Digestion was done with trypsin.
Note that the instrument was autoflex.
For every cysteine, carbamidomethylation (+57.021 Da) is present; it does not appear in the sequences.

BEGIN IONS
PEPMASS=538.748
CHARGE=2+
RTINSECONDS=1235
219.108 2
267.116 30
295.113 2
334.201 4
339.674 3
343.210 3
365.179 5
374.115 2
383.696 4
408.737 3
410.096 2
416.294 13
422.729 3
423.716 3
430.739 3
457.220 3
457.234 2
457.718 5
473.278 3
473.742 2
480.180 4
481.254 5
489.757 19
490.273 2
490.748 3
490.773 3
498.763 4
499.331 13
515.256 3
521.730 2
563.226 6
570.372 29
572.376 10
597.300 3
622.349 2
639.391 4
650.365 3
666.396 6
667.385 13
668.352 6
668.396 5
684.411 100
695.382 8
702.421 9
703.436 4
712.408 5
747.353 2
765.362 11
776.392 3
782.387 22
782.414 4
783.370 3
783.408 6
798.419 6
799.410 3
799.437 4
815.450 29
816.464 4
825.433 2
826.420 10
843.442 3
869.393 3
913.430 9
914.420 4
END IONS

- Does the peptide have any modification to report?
  Yes. Reportable: phosphorylation on T5.

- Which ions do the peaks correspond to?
  416.294 [y3]; 597.300 [y4]; 668.352 [y5]; 782.387 [y6]; 913.430 [y7]; 457.220 [y7++]; 295.113 [b2]; 499.331 [y4-H3PO4]; 570.372 [y5-H3PO4]; 684.411 [y6-H3PO4]; 765.362 [y6-NH3]; 815.450 [y7-H3PO4]; 563.226 [b5-H3PO4]; 267.116 [a2]; 489.757 [precursor-H3PO4++]

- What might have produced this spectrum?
  * YMNAT[+79.9663]LKR - 99%

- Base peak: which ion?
  m/z 684.411 corresponds to y6-H3PO4, i.e. the last 6 residues (NATLKR), charge 1+ after loss of phosphoric acid.